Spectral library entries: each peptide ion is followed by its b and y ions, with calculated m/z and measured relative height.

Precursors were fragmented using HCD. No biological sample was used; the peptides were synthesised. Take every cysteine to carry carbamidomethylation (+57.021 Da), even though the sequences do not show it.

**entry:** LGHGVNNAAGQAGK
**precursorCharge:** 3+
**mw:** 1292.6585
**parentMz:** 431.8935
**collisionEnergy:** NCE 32
n|m/z|I|Ion
1|147.113|98|y(1)
2|202.119|11|y(4)++
3|204.134|330|y(2)
4|266.148|23|y(6)++
5|275.171|561|y(3)
6|289.656|33|b(6)++
7|308.172|95|b(3)
8|346.677|146|b(7)++
9|365.193|72|b(4)
10|382.196|36|b(8)++
11|403.230|68|y(4)
12|460.251|884|y(5)
13|464.262|116|b(5)
14|531.289|999|y(6)
15|578.305|249|b(6)
16|602.326|121|y(7)
17|692.347|397|b(7)
18|716.369|19|y(8)
19|763.385|58|b(8)

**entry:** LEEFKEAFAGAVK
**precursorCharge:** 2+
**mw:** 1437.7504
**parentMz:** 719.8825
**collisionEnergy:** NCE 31
n|m/z|I|Ion
1|147.113|999|y(1)
2|243.134|767|b(2)
3|246.181|365|y(2)
4|372.177|504|b(3)
5|592.345|227|y(6)
6|598.819|416|y(11)++
7|792.425|819|y(8)
8|920.520|391|y(9)
9|1067.588|337|y(10)
10|1196.631|337|y(11)

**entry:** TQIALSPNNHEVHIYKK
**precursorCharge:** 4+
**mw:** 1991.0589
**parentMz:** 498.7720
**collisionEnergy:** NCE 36
n|m/z|I|Ion
1|147.113|217|y(1)
2|230.114|999|b(2)
3|275.208|300|y(2)
4|343.198|94|b(3)
5|344.711|30|y(5)++
6|414.235|27|b(4)
7|438.271|366|y(3)
8|460.246|162|y(11)+++
9|489.256|137|y(12)+++
10|527.296|75|y(8)++
11|551.355|166|y(4)
12|584.317|110|y(9)++
13|603.299|19|b(11)++
14|641.339|128|y(10)++
15|688.414|125|y(5)
16|689.865|639|y(11)++
17|733.381|402|y(12)++
18|787.482|83|y(6)
19|789.923|86|y(13)++
20|825.442|111|y(14)++
21|825.446|111|b(8)
22|916.525|80|y(7)
23|1053.584|93|y(8)
24|1167.627|30|y(9)
25|1281.670|21|y(10)

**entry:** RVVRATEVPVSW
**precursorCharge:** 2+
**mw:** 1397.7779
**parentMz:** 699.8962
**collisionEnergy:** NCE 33
n|m/z|I|Ion
1|205.097|421|y(1)
2|256.177|58|b(2)
3|292.129|999|y(2)
4|342.219|46|b(6)++
5|355.245|39|b(3)
6|391.198|30|y(3)
7|406.741|934|b(7)++
8|456.275|570|b(8)++
9|488.250|542|y(4)
10|504.801|631|b(9)++
11|511.346|56|b(4)
12|554.335|663|b(10)++
13|582.383|21|b(5)
14|587.319|108|y(5)
15|597.851|604|b(11)++
16|683.431|15|b(6)
17|812.474|113|b(7)
18|911.542|154|b(8)
19|1107.663|69|b(10)
20|1143.616|27|y(10)
21|1242.684|86|y(11)

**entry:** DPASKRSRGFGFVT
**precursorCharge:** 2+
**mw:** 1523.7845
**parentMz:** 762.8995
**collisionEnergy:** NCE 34
n|m/z|I|Ion
1|120.066|5|y(1)
2|213.087|12|b(2)
3|219.134|9|y(2)
4|284.124|12|b(3)
5|371.156|3|b(4)
6|449.746|3|b(8)++
7|513.778|3|y(9)++
8|577.825|8|y(10)++
9|580.302|3|b(11)++
10|621.341|8|y(11)++
11|653.836|8|b(12)++
12|655.352|45|b(6)
13|656.860|13|y(12)++
14|703.370|14|b(13)++
15|705.386|999|y(13)++
16|870.447|13|y(8)

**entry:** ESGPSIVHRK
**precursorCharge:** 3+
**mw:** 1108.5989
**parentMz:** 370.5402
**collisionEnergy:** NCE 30
n|m/z|I|Ion
1|147.113|124|y(1)
2|217.082|26|b(2)
3|220.640|107|y(3)++
4|270.174|260|y(4)++
5|303.214|156|y(2)
6|326.716|183|y(5)++
7|370.232|943|y(6)++
8|418.759|999|y(7)++
9|440.273|740|y(3)
10|447.269|817|y(8)++
11|490.785|180|y(9)++
12|539.341|985|y(4)
13|652.425|325|y(5)
14|739.457|521|y(6)

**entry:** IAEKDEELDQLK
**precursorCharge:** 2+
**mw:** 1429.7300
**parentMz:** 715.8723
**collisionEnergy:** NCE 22
n|m/z|I|Ion
1|147.113|294|y(1)
2|185.128|272|b(2)
3|260.197|213|y(2)
4|314.171|220|b(3)
5|388.255|456|y(3)
6|442.266|219|b(4)
7|503.282|191|y(4)
8|557.293|234|b(5)
9|559.290|515|y(9)++
10|586.278|167|b(10)++
11|616.366|197|y(5)
12|623.812|999|y(10)++
13|642.820|62|b(11)++
14|659.330|741|y(11)++
15|686.336|102|b(6)
16|745.409|220|y(6)
17|815.378|145|b(7)
18|874.452|240|y(7)
19|928.462|138|b(8)
20|989.479|757|y(8)
21|1043.489|485|b(9)
22|1117.573|199|y(9)
23|1171.548|182|b(10)
24|1246.616|178|y(10)
25|1284.632|249|b(11)

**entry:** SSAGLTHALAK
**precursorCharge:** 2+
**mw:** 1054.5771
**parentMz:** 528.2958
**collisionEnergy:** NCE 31
n|m/z|I|Ion
1|147.113|999|y(1)
2|175.071|498|b(2)
3|218.150|319|y(2)
4|303.130|210|b(4)
5|331.234|221|y(3)
6|402.271|214|y(4)
7|405.745|307|y(8)++
8|441.264|999|y(9)++
9|484.780|422|y(10)++
10|539.330|232|y(5)
11|640.378|793|y(6)
12|654.321|240|b(7)
13|725.358|190|b(8)
14|753.462|239|y(7)
15|810.483|752|y(8)
16|838.442|233|b(9)
17|881.520|553|y(9)
18|909.479|192|b(10)

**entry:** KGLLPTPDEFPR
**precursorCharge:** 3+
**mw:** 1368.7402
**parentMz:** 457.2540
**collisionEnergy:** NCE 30
n|m/z|I|Ion
1|136.589|6|y(2)++
2|175.119|71|y(1)
3|186.124|5|b(2)
4|206.650|5|b(4)++
5|210.124|8|y(3)++
6|255.176|35|b(5)++
7|272.172|192|y(2)
8|299.208|98|b(3)
9|305.700|8|b(6)++
10|380.685|641|y(6)++
11|412.292|999|b(4)
12|419.240|301|y(3)
13|509.345|103|b(5)
14|548.283|556|y(4)
15|610.392|280|b(6)
16|663.310|719|y(5)
17|760.362|932|y(6)
18|822.472|21|b(8)
19|861.410|20|y(7)
20|951.515|23|b(9)

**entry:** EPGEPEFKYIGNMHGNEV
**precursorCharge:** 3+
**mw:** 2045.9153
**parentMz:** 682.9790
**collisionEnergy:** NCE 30
n|m/z|I|Ion
1|118.086|84|y(1)
2|227.103|353|b(2)
3|284.124|85|b(3)
4|413.167|55|b(4)
5|555.252|164|y(5)
6|631.303|47|y(11)++
7|686.293|62|y(6)
8|704.838|156|y(12)++
9|769.359|66|y(13)++
10|800.336|95|y(7)
11|817.885|999|y(14)++
12|857.357|537|y(8)
13|910.917|104|y(16)++
14|970.441|179|y(9)
15|1133.504|230|y(10)
16|1261.599|68|y(11)

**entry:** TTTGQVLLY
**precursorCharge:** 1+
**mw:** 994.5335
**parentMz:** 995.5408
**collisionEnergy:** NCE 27
n|m/z|I|Ion
1|203.103|87|b(2)
2|295.165|123|y(2)
3|304.150|32|b(3)
4|361.172|47|b(4)
5|408.249|39|y(3)
6|489.230|595|b(5)
7|507.318|29|y(4)
8|588.299|999|b(6)
9|635.376|27|y(5)
10|701.383|824|b(7)
11|793.445|35|y(7)
12|814.467|421|b(8)

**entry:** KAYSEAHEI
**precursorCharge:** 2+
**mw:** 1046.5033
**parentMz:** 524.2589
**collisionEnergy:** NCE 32
n|m/z|I|Ion
1|132.102|350|y(1)
2|200.139|165|b(2)
3|394.190|823|b(7)++
4|398.203|567|y(3)
5|450.235|999|b(4)
6|458.712|699|b(8)++
7|469.241|198|y(4)
8|579.277|112|b(5)
9|650.314|508|b(6)
10|685.315|369|y(6)
11|787.373|426|b(7)
12|848.378|705|y(7)
13|919.416|605|y(8)

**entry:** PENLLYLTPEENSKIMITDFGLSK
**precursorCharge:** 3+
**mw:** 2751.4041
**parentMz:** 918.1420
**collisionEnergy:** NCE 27
n|m/z|I|Ion
1|147.113|65|y(1)
2|227.103|424|b(2)
3|234.145|170|y(2)
4|341.146|497|b(3)
5|404.250|96|y(4)
6|454.230|688|b(4)
7|551.319|269|y(5)
8|567.314|510|b(5)
9|727.390|94|y(13)++
10|730.377|341|b(6)
11|767.393|218|y(7)
12|843.461|99|b(7)
13|880.477|224|y(8)
14|904.959|878|y(16)++
15|944.509|199|b(8)
16|955.482|708|y(17)++
17|1011.518|236|y(9)
18|1012.024|515|y(18)++
19|1093.556|999|y(19)++
20|1124.602|270|y(10)
21|1150.098|553|y(20)++
22|1263.662|150|y(22)++